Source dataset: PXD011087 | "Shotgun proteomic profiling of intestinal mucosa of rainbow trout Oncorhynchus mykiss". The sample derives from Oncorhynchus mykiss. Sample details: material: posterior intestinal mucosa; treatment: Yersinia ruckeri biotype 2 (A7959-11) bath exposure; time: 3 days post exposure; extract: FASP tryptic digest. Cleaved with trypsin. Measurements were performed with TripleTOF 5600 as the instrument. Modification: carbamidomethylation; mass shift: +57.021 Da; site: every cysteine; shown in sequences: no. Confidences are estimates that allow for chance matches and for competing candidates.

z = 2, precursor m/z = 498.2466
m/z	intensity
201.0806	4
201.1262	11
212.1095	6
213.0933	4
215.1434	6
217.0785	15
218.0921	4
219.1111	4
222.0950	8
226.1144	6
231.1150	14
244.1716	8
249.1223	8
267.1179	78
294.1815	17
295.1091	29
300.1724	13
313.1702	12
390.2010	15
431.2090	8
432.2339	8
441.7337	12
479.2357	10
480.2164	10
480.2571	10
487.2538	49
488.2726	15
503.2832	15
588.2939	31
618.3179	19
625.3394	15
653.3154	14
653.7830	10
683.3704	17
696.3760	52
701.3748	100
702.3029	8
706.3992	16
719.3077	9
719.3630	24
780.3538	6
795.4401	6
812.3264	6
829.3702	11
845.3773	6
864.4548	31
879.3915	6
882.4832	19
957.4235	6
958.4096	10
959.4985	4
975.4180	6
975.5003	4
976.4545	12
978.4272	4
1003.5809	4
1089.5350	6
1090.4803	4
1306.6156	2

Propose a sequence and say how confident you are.
MYLTPNEK, very strong

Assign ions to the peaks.
a2+ = 267.1179, b2+ = 295.1091, y3+ = 390.2010, y4+ = 487.2538, y5+ = 588.2939, y6-H2O+ = 683.3704, y6+ = 701.3748, y7+ = 864.4548

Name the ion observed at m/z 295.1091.
Identity of m/z 295.1091: b2+ - the first 2 residues (MY), charge 1+.

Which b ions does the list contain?
b2.

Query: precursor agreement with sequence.
The deviation from the calculated m/z of 498.2470 is -0.7 ppm.

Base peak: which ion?
m/z 701.3748 corresponds to y6+, i.e. the last 6 residues (LTPNEK), charge 1+.